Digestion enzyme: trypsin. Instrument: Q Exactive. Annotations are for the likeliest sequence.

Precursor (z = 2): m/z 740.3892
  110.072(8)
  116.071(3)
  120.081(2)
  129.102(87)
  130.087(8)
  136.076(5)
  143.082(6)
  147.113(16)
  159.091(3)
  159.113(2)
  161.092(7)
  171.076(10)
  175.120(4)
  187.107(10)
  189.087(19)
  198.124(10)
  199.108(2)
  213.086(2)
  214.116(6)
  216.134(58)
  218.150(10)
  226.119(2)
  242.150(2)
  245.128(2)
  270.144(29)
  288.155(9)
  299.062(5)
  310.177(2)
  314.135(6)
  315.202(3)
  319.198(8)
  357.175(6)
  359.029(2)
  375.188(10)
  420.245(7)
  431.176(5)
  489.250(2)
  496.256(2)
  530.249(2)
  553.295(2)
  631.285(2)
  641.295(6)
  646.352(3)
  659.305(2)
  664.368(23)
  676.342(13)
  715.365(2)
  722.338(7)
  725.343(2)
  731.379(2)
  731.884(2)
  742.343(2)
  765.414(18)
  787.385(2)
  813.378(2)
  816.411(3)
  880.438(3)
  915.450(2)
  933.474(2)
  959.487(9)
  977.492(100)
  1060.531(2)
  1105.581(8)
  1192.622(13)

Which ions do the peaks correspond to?
y1 +K = 147.113; y2 +A = 218.150; y3 +T = 319.198; y4 +T = 420.245; y6 +PF = 664.368; y7 +T = 765.414; y8 +D = 880.438; y9 +P = 977.492; y9(2+) = 489.250; y10 +K = 1105.581; y10(2+) = 553.295; y11 +S = 1192.622; y12(2+) +V = 646.352; b2 +ST = 189.087; b3 +V = 288.155; b4 +S = 375.188; b7 +KPD = 715.365; b8 +T = 816.411; b10 +PF = 1060.531; y1-H2O = 129.102; y1-NH3 = 130.087; y9-H2O = 959.487; b2-H2O = 171.076; b3-H2O = 270.144; b4-H2O = 357.175; a2 = 161.092; prec-H2O(2+) = 731.379; prec-NH3(2+) = 731.884; VS-CO internal = 159.113; VS internal = 187.107; SK-H2O internal = 198.124; TP internal = 199.108; PD internal = 213.086; SK internal = 216.134; PF internal = 245.128; PDT internal = 314.135; VSK internal = 315.202; PDTPFT internal = 659.305; immonium F = 120.081

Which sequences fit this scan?
STVSKPDTPFTTAK - 99%

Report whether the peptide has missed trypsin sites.
No missed cleavages.

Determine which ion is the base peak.
m/z 977.492 = y9; the last 9 residues (PDTPFTTAK), charge 1+.

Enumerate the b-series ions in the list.
b2, b3, b4, b7, b8 and b10.